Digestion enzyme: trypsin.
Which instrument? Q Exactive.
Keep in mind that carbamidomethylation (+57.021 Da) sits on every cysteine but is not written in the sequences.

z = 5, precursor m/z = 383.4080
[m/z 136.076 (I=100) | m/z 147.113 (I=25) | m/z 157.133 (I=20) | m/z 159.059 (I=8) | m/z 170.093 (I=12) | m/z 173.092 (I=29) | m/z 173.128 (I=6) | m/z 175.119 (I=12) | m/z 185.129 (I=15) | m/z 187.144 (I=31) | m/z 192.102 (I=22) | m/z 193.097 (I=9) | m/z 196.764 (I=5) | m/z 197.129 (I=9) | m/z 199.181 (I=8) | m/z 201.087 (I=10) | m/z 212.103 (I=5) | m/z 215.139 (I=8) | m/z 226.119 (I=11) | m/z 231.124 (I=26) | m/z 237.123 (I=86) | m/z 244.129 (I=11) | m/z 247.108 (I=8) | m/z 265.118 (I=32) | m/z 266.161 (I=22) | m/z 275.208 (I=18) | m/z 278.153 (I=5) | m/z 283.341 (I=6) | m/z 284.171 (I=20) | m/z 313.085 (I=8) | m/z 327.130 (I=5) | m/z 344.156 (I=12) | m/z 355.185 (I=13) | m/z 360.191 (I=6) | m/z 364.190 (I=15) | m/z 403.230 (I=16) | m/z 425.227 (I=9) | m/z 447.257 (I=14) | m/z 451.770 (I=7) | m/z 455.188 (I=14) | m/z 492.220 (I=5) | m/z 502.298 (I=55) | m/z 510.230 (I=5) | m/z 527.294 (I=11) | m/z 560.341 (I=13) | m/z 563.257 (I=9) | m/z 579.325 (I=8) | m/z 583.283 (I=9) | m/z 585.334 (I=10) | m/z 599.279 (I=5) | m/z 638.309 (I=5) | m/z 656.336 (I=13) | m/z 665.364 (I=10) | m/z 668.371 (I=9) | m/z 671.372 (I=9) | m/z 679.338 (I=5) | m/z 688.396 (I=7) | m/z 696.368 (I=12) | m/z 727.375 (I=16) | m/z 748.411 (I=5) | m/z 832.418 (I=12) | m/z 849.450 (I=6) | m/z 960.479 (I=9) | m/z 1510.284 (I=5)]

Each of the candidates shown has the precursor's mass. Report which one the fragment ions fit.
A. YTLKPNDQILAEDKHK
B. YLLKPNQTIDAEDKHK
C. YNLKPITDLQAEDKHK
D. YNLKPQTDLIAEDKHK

A, namely YTLKPNDQILAEDKHK. Series b and y, matched ions: 9 for A, 6 for B, 6 for C and 7 for D.

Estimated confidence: high, 99%
Fragment annotation: 136.076 is imm. Y; 147.113 is y1+; 237.123 is a2+; 247.108 is b2-H2O+; 265.118 is b2+; 266.161 is y2-H2O+; 284.171 is y2+; 327.130 is int(PND); 355.185 is y6-H2O++; 360.191 is b3-H2O+; 364.190 is y6++; 455.188 is int(PNDQ); 510.230 is int(EDKH); 527.294 is y4+; 585.334 is b5-H2O+; 656.336 is y5+; 727.375 is y6+; 832.418 is b7+; 960.479 is b8+